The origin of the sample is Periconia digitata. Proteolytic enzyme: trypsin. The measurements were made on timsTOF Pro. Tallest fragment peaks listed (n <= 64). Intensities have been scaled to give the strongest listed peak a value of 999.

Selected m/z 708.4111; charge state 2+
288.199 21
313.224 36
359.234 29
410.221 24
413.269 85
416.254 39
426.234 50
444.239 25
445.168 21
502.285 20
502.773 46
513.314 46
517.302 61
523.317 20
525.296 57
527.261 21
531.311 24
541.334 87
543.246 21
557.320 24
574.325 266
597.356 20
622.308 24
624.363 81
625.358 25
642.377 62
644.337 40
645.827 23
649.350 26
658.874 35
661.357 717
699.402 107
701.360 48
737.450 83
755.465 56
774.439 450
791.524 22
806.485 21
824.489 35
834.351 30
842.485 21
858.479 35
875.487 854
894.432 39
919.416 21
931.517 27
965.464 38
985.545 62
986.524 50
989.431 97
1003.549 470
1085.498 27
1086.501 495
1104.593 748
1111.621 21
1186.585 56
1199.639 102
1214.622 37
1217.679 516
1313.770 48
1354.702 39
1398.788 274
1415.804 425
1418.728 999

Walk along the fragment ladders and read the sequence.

The precursor ion at m/z 708.4111 carries charge 2+, so its neutral mass is 1414.808 Da.

Reading from the C-terminal end, the y series starts at water plus a proton (19.018):
y2 288.199: +269.181 = possibly L/I + R (order not shown)
y3 359.234: +71.035 = A
y4 416.254: +57.020 = G
y5 517.302: +101.048 = T
y6 574.325: +57.023 = G
y7 661.357: +87.032 = S
y8 774.439: +113.082 = L/I
y9 875.487: +101.048 = T
y10 1003.549: +128.062 = Q
y11 1104.593: +101.044 = T
y12 1217.679: +113.086 = L/I
What remains between the final y ion and the whole peptide (MH+)? 198.14 = a gap consistent with V + V

Reading the b ions from the N-terminus, with a proton (1.007) as the start:
b ion 413.269: +412.262 = a gap that this step does not resolve
b ion 541.334: +128.065 = Q
b ion 642.377: +101.043 = T
b ion 755.465: +113.088 = L/I
b ion 842.485: +87.020 = S

These singly charged ions give only part of the sequence: [198.14]LTQTLSGTGA[269.181]. Mass does not tell L from I, so L stands for either.

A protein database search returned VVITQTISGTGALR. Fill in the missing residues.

Gap 198.14 -> VV (198.137)
Gap 269.181 -> LR (269.185)
The peptide's calculated mass is 1414.814 Da.

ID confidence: very high
Assignments:
288.199 y2
359.234 y3
413.269 b4
416.254 y4
444.239 internal-ITQT
502.285 y10^2
517.302 y5
523.317 b5-H2O
541.334 b5
574.325 y6
624.363 b6-H2O
625.358 b6-NH3
642.377 b6
644.337 y7-NH3
658.874 y13^2
661.357 y7
699.402 precursor-H2O^2
737.450 b7-H2O
755.465 b7
774.439 y8
824.489 b8-H2O
842.485 b8
858.479 y9-NH3
875.487 y9
985.545 y10-H2O
986.524 y10-NH3
1003.549 y10
1104.593 y11
1111.621 b12-NH3
1217.679 y12
1415.804 precursor